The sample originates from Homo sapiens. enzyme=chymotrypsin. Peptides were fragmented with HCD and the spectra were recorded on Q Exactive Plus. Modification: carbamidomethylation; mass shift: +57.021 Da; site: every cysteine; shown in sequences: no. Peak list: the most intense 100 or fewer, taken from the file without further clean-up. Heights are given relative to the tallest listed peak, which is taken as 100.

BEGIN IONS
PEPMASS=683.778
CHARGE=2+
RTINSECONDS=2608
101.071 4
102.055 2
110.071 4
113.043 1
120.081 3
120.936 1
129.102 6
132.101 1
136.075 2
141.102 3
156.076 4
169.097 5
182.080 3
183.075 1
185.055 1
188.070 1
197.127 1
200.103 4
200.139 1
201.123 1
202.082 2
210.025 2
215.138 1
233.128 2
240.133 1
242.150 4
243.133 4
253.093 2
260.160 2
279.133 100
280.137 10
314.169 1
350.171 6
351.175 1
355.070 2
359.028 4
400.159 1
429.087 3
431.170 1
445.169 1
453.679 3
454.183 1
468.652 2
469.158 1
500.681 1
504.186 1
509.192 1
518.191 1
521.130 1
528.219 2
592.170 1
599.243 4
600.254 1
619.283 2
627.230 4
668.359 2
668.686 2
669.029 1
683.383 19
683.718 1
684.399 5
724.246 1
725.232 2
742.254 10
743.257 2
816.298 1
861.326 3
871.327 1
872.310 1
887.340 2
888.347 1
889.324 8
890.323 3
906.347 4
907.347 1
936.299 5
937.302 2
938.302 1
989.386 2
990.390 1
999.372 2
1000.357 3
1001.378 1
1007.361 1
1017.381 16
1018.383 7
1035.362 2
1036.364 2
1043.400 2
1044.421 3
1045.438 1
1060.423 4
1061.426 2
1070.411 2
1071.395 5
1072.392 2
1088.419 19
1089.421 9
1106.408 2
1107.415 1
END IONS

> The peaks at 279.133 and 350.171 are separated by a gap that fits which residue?
Delta = 71.038; match: alanine (A) (residue mass 71.037).

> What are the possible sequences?
SNCQHDFQAPY (firm)

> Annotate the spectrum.
101.07,Q immonium
110.07,H immonium
120.08,F immonium
136.08,Y immonium
141.10,AP-CO internal
169.10,AP internal
182.08,y1
185.06,b2-NH3
200.10,QA internal
202.08,b2
253.09,HD internal
279.13,y2
280.14,y2 isotope
350.17,y3
351.18,y3 isotope
400.16,HDF internal
445.17,b7 2+
500.68,b8-NH3 2+
509.19,b8 2+
528.22,QHDF internal
627.23,b5
724.25,b6-H2O
725.23,b6-NH3
742.25,b6
743.26,b6 isotope
861.33,a7
889.32,b7
890.32,b7 isotope
989.39,a8
990.39,a8 isotope
999.37,b8-H2O
1000.36,b8-NH3
1017.38,b8
1018.38,b8 isotope
1060.42,a9
1061.43,a9 isotope
1070.41,b9-H2O
1071.40,b9-NH3
1072.39,b9-NH3 isotope
1088.42,b9
1089.42,b9 isotope

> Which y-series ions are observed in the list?
y1, y2 and y3.

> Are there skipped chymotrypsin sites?
Missed sites: 1, after F7.

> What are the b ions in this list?
b2, b5, b6, b7, b8 and b9.